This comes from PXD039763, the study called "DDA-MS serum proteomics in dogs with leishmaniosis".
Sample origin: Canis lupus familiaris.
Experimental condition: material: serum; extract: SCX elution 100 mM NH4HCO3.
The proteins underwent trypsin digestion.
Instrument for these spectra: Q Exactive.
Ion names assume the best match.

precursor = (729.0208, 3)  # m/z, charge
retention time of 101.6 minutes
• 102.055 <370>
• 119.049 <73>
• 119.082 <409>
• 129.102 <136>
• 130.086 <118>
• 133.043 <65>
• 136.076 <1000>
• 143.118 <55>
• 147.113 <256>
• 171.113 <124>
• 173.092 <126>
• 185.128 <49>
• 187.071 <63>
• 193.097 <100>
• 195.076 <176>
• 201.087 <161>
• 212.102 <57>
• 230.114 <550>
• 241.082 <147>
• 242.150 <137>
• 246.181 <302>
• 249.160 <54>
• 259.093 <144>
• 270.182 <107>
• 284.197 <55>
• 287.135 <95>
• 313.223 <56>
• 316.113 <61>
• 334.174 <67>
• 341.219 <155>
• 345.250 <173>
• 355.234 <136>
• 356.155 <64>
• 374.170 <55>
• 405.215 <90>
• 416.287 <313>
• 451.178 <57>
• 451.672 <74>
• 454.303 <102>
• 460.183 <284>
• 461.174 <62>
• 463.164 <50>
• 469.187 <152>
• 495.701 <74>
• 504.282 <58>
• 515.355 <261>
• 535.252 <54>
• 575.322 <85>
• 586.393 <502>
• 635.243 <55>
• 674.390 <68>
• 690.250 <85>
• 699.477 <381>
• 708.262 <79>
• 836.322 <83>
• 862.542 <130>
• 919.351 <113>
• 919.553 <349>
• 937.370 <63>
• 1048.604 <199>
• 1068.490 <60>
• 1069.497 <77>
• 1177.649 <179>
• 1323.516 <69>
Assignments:
* 147.113 = y(1)
* 246.181 = y(2)
* 345.250 = y(3)
* 416.287 = y(4)
* 515.355 = y(5)
* 586.393 = y(6)
* 699.477 = y(7)
* 862.542 = y(8)
* 919.553 = y(9)
* 1048.604 = y(10)
* 1177.649 = y(11)
* 230.114 = b(2)
* 287.135 = b(3)
* 374.170 = b(4)
* 635.243 = b(6)
* 836.322 = b(8)
* 937.370 = b(9)
* 1323.516 = b(13)
* 129.102 = y(1)-H2O
* 130.086 = y(1)-NH3
* 212.102 = b(2)-H2O
* 356.155 = b(4)-H2O
* 919.351 = b(9)-H2O
* 143.118 = internal AV-CO
* 171.113 = internal AV
* 173.092 = internal TA
* 185.128 = internal LA
* 187.071 = internal EG
* 201.087 = internal AE
* 241.082 = internal EE-H2O
* 242.150 = internal AVA
* 259.093 = internal EE
* 270.182 = internal VAV
* 284.197 = internal LAV
* 316.113 = internal EEG
* 334.174 = internal GYL
* 341.219 = internal AVAV
* 355.234 = internal LAVA
* 405.215 = internal GYLA
* 463.164 = internal TC[Carbamidomethyl]SN
* 102.055 = imm(E)
* 133.043 = imm(C(cam))
* 136.076 = imm(Y)
First choice: TQGSTC[Carbamidomethyl]SNTAEEGYLAVAVVK, probability 0.99
Calculated mass: 2184.0369 Da
Backbone bonds with an ion: 17 of 20